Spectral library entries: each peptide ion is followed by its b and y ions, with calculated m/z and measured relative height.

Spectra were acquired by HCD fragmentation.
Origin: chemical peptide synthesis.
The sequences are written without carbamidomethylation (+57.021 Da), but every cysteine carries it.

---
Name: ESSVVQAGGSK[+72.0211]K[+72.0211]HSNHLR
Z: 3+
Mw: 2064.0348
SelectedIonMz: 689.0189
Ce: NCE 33
masses: [718.374, 682.855, 831.937, 626.337, 763.396, 782.403, 175.119, 963.512, 403.182, 881.471, 288.203, 425.262, 1364.703, 304.114]
heights: [1.00, 0.74, 0.65, 0.47, 0.39, 0.32, 0.31, 0.20, 0.14, 0.14, 0.13, 0.10, 0.09, 0.08]
assignment: ["y12++", "y11++", "y14++", "y5", "y6", "y13++", "y1", "y7", "b4", "y15++", "y2", "y3", "y11", "b3"]

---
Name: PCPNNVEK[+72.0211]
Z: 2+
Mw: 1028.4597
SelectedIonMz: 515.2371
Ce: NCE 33
masses: [772.384, 386.695, 675.331, 469.186, 583.229, 561.288, 447.245]
heights: [1.00, 0.57, 0.40, 0.10, 0.08, 0.05, 0.03]
assignment: ["y6", "y6++", "y5", "b4", "b5", "y4", "y3"]

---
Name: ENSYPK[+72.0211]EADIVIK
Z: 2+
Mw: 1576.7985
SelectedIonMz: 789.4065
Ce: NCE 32
masses: [1084.625, 542.816, 331.125, 147.113, 260.197, 787.456, 244.093, 359.265, 472.349, 658.413, 987.572, 624.348, 1247.688, 396.182, 1334.720, 494.188, 587.376, 716.354, 991.437, 724.885, 591.241, 1106.464, 553.735, 610.278]
heights: [1.00, 0.79, 0.37, 0.29, 0.22, 0.20, 0.20, 0.12, 0.12, 0.10, 0.08, 0.06, 0.05, 0.04, 0.04, 0.02, 0.02, 0.01, 0.01, 0.01, 0.01, 0.01, 0.01, 0.01]
assignment: ["y9", "y9++", "b3", "y1", "y2", "y7", "b2", "y3", "y4", "y6", "y8", "y10++", "y10", "b6++", "y11", "b4", "y5", "b12++", "b8", "y12++", "b5", "b9", "b9++", "b10++"]

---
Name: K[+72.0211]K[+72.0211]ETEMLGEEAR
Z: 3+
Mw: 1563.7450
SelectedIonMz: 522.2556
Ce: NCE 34
masses: [175.119, 530.282, 246.156, 375.199, 201.123, 631.330, 674.347, 316.169, 401.239]
heights: [1.00, 0.64, 0.41, 0.26, 0.17, 0.12, 0.11, 0.09, 0.09]
assignment: ["y1", "b3", "y2", "y3", "b2++", "b4", "y6", "b4++", "b2"]

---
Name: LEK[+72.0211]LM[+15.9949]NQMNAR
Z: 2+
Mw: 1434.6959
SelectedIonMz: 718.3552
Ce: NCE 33
masses: [443.250, 880.376, 733.341, 993.460, 175.119, 491.239, 360.199, 619.298, 1193.577, 243.134, 246.156, 597.292, 556.334]
heights: [1.00, 0.76, 0.73, 0.70, 0.47, 0.39, 0.36, 0.27, 0.24, 0.19, 0.14, 0.12, 0.09]
assignment: ["b3", "y7", "y6", "y8", "y1", "y4", "y3", "y5", "y9", "b2", "y2", "y9++", "b4"]

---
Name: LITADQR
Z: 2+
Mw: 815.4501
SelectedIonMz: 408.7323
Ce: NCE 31
masses: [590.289, 303.178, 227.175, 489.242, 703.373, 418.204, 175.119, 295.648, 328.223, 352.190, 245.124, 514.287, 399.260, 642.346]
heights: [1.00, 0.53, 0.24, 0.14, 0.13, 0.09, 0.07, 0.02, 0.02, 0.01, 0.01, 0.01, 0.01, 0.01]
assignment: ["y5", "y2", "b2", "y4", "y6", "y3", "y1", "y5++", "b3", "y6++", "y4++", "b5", "b4", "b6"]

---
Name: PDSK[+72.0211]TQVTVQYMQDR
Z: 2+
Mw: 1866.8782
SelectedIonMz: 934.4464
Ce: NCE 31
masses: [1040.483, 175.119, 840.367, 1139.551, 939.435, 712.308, 1267.610, 549.245, 418.204, 1655.806, 1368.658, 500.235, 729.341, 300.119, 290.146, 1156.584, 1028.526, 601.283, 828.406, 828.410, 514.767, 570.279, 1578.747, 1568.774]
heights: [1.00, 0.85, 0.60, 0.51, 0.39, 0.39, 0.29, 0.23, 0.18, 0.17, 0.14, 0.08, 0.06, 0.06, 0.05, 0.03, 0.02, 0.02, 0.02, 0.02, 0.01, 0.01, 0.01, 0.01]
assignment: ["y8", "y1", "y6", "y9", "y7", "y5", "y10", "y4", "y3", "y13", "y11", "b4", "b6", "b3", "y2", "b10", "b9", "b5", "y13++", "b7", "b9++", "y9++", "b13", "y12"]

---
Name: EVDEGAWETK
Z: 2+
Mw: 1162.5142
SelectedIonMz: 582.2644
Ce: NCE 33
masses: [691.341, 935.411, 563.282, 248.160, 820.384, 377.203, 147.113, 634.320, 229.118, 1034.479, 344.145, 317.663, 601.246, 517.743]
heights: [1.00, 0.89, 0.47, 0.47, 0.34, 0.26, 0.18, 0.18, 0.14, 0.04, 0.03, 0.01, 0.01, 0.01]
assignment: ["y6", "y8", "y4", "y2", "y7", "y3", "y1", "y5", "b2", "y9", "b3", "y5++", "b6", "y9++"]

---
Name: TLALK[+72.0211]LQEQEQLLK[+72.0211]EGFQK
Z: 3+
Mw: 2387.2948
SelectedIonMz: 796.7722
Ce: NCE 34
masses: [215.139, 808.420, 921.504, 147.113, 286.176, 479.261, 608.304, 599.376, 712.460, 275.171, 422.240, 1162.647, 399.260, 240.134]
heights: [1.00, 0.84, 0.78, 0.73, 0.62, 0.49, 0.45, 0.39, 0.27, 0.25, 0.24, 0.21, 0.20, 0.16]
assignment: ["b2", "y6", "y7", "y1", "b3", "y4", "y5", "b5", "b6", "y2", "y3", "y9", "b4", "y4++"]

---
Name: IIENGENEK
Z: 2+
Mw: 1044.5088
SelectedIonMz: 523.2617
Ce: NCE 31
masses: [819.348, 227.175, 690.305, 932.432, 390.198, 576.262, 147.113, 276.155, 519.241, 356.218, 466.720, 470.261, 770.368, 345.656, 288.635, 899.411, 410.178, 527.282, 656.325]
heights: [1.00, 0.38, 0.29, 0.25, 0.14, 0.13, 0.05, 0.03, 0.03, 0.02, 0.01, 0.01, 0.01, 0.01, 0.01, 0.01, 0.01, 0.01, 0.01]
assignment: ["y7", "b2", "y6", "y8", "y3", "y5", "y1", "y2", "y4", "b3", "y8++", "b4", "b7", "y6++", "y5++", "b8", "y7++", "b5", "b6"]

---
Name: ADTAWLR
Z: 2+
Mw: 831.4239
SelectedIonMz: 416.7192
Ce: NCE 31
masses: [474.282, 646.367, 545.319, 175.119, 187.071, 288.203, 761.394, 288.119, 273.163, 545.235, 323.687]
heights: [1.00, 0.68, 0.61, 0.60, 0.45, 0.33, 0.19, 0.16, 0.04, 0.03, 0.01]
assignment: ["y3", "y5", "y4", "y1", "b2", "y2", "y6", "b3", "y4++", "b5", "y5++"]

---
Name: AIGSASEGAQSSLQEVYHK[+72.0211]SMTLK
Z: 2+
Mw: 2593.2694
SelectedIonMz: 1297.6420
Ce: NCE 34
masses: [1079.555, 916.492, 779.433, 579.317, 1307.666, 185.128, 1722.873, 1178.624, 1435.725, 147.113, 1635.841, 1548.809, 361.245, 242.150, 1098.036, 329.182, 492.285, 260.197, 487.251]
heights: [1.00, 0.79, 0.66, 0.56, 0.54, 0.44, 0.44, 0.39, 0.32, 0.30, 0.28, 0.24, 0.23, 0.21, 0.20, 0.19, 0.18, 0.16, 0.16]
assignment: ["y8", "y7", "y6", "y5", "y10", "b2", "y14", "y9", "y11", "y1", "y13", "y12", "y3", "b3", "y19++", "b4", "y4", "y2", "b6"]

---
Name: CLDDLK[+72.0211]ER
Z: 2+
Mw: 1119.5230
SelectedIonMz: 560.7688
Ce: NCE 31
masses: [847.416, 175.119, 504.278, 617.362, 732.389, 960.500, 304.162, 480.753, 366.698, 473.713, 389.149, 946.419]
heights: [1.00, 0.58, 0.32, 0.29, 0.23, 0.13, 0.12, 0.01, 0.01, 0.01, 0.01, 0.01]
assignment: ["y6", "y1", "y3", "y4", "y5", "y7", "y2", "y7++", "y5++", "b7++", "b3", "b7"]